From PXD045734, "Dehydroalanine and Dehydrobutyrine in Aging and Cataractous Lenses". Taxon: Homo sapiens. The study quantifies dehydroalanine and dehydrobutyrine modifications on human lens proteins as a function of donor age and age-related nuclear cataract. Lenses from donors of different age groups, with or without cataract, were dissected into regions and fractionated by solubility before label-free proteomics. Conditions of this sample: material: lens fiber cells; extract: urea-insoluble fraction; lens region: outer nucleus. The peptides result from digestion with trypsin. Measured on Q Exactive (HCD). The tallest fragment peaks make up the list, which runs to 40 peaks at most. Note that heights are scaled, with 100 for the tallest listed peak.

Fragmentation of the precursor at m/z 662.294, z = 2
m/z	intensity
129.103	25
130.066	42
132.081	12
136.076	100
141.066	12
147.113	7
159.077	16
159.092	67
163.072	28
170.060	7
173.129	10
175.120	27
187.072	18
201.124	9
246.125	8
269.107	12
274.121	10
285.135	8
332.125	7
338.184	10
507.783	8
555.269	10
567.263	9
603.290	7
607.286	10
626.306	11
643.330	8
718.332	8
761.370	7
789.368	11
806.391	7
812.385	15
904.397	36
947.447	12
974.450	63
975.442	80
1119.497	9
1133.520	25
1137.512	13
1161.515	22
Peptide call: GEYPRWDAWSG
ID confidence: very high
Mods: none
Share of listed intensity explained: 70%
Source protein: Beta-crystallin A3 (CRYBA1, P05813)
Position in protein: 91-101
Protein's organism: Homo sapiens
Neutral mass: 1322.573 Da
Cleavage: one end was not made by the enzyme
Ions assigned:
- 136.076: imm(Y)
- 159.077: a2
- 159.092: imm(W)
- 163.072: y2
- 187.072: b2
- 246.125: internal WS-28
- 274.121: internal WS
- 332.125: b3-18
- 555.269: internal PRWD
- 603.290: b5
- 626.306: internal PRWDA
- 761.370: a6
- 789.368: b6
- 812.385: internal PRWDAW
- 904.397: b7
- 974.450: y8
- 975.442: b8
- 1119.497: y9-18
- 1133.520: a9
- 1137.512: y9
- 1161.515: b9